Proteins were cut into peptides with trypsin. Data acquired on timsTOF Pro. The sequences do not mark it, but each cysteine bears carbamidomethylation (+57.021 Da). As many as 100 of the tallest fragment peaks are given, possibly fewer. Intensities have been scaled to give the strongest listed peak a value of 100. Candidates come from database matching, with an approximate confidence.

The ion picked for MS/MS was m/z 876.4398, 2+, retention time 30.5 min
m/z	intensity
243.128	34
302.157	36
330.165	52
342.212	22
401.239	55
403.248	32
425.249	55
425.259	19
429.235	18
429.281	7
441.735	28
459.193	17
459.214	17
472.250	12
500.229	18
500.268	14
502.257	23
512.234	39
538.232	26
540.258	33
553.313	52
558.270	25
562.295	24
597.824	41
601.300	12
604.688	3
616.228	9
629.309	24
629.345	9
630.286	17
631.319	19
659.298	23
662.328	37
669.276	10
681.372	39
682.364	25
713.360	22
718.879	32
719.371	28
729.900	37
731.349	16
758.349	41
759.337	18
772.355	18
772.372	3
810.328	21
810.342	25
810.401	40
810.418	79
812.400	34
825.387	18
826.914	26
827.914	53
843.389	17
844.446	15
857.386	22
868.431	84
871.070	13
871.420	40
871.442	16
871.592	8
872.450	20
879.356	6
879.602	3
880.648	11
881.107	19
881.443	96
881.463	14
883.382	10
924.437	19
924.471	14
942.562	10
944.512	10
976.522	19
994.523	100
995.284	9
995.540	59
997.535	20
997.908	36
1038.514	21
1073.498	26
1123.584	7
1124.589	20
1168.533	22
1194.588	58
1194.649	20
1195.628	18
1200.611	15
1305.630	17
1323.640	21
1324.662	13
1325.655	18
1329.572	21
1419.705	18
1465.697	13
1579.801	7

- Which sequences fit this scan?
  VSELEAELAEQQHLR [secure, 99%]

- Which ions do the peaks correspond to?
  330.165 -> SEL internal; 401.239 -> a4; 425.259 -> y3; 429.235 -> b4; 540.258 -> b5-H2O; 553.313 -> y4; 558.270 -> b5; 562.295 -> y9²⁺; 597.824 -> y10²⁺; 629.309 -> b6; 662.328 -> y11²⁺; 681.372 -> y5; 718.879 -> y12²⁺; 758.349 -> b7; 810.418 -> y6; 826.914 -> y14²⁺; 871.442 -> b8; 881.463 -> y7; 924.471 -> b9-H2O; 976.522 -> y8-H2O; 994.523 -> y8; 1123.584 -> y9; 1305.630 -> y11-H2O; 1323.640 -> y11; 1419.705 -> y12-NH3

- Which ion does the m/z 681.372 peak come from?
  That's y5 at m/z 681.372, in other words the last 5 residues (QQHLR), charge 1+.

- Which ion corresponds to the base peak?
  For m/z 994.523, the assignment is y8: the last 8 residues (LAEQQHLR), charge 1+.

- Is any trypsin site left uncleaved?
  No missed cleavages.

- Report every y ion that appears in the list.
  y3, y4, y5, y6, y7, y8, y9, y10, y11, y12 and y14.